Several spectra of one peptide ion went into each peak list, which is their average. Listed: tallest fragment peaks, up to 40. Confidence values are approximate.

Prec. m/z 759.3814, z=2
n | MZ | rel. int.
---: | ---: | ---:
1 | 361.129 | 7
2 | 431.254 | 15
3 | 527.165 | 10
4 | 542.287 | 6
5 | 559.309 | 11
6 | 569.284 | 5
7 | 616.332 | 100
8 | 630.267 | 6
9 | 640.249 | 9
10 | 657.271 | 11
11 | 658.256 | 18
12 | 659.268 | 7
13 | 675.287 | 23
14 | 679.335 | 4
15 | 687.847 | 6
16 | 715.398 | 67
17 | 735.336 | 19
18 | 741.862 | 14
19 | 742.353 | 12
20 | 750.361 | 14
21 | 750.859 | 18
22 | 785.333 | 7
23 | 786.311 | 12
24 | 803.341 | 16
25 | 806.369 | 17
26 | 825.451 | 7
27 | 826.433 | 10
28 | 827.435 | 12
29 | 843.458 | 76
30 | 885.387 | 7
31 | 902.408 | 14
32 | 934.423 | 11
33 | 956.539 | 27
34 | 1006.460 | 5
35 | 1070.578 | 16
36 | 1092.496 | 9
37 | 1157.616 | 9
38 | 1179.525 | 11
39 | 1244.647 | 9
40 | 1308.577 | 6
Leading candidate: GSESSNLQVGQGNLK
Posterior probability: 99%
PTMs: none; Theoretical neutral mass: 1516.7481 Da; Intensity explained: 76%; Cleavages seen: 9 of 14; Residues whose order the peaks leave open: G1-E3, G12-K15
Interpreted peaks:
m/z 361.129: b4
m/z 431.254: y4
m/z 542.287: y5-17
m/z 559.309: y5
m/z 616.332: y6
m/z 657.271: b7-18
m/z 658.256: b7-17
m/z 659.268: b7-17 isotope
m/z 675.287: b7
m/z 715.398: y7
m/z 750.361: precursor-18^2
m/z 750.859: precursor-17^2
m/z 785.333: b8-18
m/z 786.311: b8-17
m/z 803.341: b8
m/z 826.433: y8-17
m/z 843.458: y8
m/z 885.387: b9-17
m/z 902.408: b9
m/z 956.539: y9
m/z 1070.578: y10
m/z 1157.616: y11
m/z 1244.647: y12

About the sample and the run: Sample species: Zea mays. The method of fragmentation was CID.